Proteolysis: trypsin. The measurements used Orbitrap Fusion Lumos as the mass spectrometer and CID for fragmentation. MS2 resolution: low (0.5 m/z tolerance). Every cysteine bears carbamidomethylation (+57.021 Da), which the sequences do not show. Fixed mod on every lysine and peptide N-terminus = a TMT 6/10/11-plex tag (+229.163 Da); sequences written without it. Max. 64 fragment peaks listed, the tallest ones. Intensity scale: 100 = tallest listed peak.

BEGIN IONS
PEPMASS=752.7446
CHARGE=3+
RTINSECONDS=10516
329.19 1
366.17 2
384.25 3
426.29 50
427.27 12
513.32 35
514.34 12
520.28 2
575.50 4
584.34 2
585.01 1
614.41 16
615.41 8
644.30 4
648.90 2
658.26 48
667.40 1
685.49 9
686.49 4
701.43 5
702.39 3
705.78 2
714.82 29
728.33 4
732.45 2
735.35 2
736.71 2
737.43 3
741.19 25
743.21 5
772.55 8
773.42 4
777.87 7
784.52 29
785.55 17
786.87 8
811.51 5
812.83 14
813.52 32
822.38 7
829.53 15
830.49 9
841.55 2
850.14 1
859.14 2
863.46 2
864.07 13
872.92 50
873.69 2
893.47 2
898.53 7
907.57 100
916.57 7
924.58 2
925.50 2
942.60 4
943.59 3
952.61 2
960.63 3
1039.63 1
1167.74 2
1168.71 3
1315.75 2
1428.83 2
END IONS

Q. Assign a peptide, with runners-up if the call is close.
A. VGALDVPASQFLGSATSPGPR (confidence 99%)

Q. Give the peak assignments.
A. {"y4": 426.29, "y4 isotope": 427.27, "y5": 513.32, "y5 isotope": 514.34, "b10-H2O++": 575.50, "b10++": 584.34, "y6": 614.41, "y6 isotope": 615.41, "b11++": 658.26, "b5 or y7": 685.49, "b12++": 714.82, "b13++": 743.21, "y8": 772.55, "y8 isotope": 773.42, "b6": 784.52, "b6 isotope": 785.55, "y9-H2O": 811.51, "y9": 829.53, "y9 isotope": 830.49, "b16++": 872.92, "y10": 942.60, "y10 isotope": 943.59, "b8": 952.61, "b9": 1039.63, "b10": 1167.74}

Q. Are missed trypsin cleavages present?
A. Zero.

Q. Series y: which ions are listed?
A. y4, y5, y6, y8, y9 and y10.

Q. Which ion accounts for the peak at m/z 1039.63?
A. At m/z 1039.63 the ion is b9, which denotes the first 9 residues (VGALDVPAS), charge 1+.